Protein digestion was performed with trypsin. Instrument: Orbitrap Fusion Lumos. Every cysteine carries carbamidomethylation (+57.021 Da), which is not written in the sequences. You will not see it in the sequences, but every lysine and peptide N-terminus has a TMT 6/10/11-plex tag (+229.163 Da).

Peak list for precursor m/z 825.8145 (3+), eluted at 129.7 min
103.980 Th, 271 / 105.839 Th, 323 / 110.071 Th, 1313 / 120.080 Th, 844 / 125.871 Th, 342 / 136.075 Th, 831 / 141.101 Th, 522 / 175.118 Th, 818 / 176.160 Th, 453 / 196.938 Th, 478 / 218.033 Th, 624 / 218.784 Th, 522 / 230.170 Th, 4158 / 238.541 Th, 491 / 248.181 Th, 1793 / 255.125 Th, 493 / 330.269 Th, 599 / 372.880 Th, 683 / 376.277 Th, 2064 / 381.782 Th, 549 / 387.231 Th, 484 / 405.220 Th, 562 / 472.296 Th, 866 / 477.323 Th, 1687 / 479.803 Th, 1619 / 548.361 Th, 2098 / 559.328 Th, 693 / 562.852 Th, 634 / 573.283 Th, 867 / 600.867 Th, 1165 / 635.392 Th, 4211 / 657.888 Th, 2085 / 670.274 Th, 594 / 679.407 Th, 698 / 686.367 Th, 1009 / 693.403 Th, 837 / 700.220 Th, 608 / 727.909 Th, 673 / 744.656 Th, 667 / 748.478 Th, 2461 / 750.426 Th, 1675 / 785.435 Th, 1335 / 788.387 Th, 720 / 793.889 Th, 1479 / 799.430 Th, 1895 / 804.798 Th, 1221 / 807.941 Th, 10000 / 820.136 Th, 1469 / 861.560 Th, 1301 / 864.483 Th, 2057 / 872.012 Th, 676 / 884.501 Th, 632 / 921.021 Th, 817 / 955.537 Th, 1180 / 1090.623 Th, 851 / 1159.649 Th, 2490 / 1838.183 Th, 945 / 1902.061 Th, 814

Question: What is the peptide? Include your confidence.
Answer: LEKELENANDLLSATK
Probability correct: 99%

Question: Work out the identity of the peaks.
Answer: 807.941 [b10 2+], 635.392 [y4], 230.170 [tag ion], 748.478 [y5], 548.361 [y3], 657.888 [b7 2+], 376.277 [y1], 864.483 [b11 2+], 799.430 [b10-NH3 2+], 477.323 [y2], 750.426 [b9 2+], 479.803 [b4 2+], 820.136 [p-NH3 3+], 861.560 [y6], 955.537 [b13-H2O 2+], 600.867 [b6 2+], 472.296 [b2], 1090.623 [y8], 693.403 [b8 2+], 921.021 [b12 2+]

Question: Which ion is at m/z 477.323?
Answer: Assignment for m/z 477.323: y2, i.e. the last 2 residues (TK), charge 1+.

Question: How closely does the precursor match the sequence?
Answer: Theoretical m/z 825.8140; mass error +0.7 ppm.

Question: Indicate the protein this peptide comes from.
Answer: Nucleoprotein TPR (TPR, A0ABI7WAT2), residues 485 to 500.